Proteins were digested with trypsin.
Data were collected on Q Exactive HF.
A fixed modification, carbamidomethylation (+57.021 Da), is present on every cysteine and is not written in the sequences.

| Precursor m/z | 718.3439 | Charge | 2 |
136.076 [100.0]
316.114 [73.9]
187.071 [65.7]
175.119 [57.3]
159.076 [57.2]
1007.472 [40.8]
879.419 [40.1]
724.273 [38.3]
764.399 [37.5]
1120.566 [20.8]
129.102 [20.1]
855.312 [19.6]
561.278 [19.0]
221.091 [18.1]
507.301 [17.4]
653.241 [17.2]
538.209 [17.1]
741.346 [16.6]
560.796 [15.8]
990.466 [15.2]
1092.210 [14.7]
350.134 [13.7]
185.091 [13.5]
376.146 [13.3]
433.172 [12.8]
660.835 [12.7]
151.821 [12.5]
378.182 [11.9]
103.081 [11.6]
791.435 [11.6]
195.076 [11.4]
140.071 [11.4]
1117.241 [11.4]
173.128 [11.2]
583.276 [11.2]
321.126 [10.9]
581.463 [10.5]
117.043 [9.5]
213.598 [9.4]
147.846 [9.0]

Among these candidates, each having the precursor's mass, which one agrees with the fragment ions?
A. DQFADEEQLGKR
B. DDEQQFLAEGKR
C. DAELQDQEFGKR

C, namely DAELQDQEFGKR.

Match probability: 0.99
Ions assigned: b(3)+ = 316.114, b(2)+ = 187.071, y(1)+ = 175.119, a(2)+ = 159.076, y(8)+ = 1007.472, y(7)+ = 879.419, y(6)+ = 764.399, y(9)+ = 1120.566, y(4)+ = 507.301, y(9)++ = 560.796, y(8)-NH3+ = 990.466, y(11)++ = 660.835
Looks chimeric with: ETYGEMADCCAK [z=2] - y(3)+ = 378.182, y(4)+ = 538.209, y(6)+ = 724.273, y(7)+ = 855.312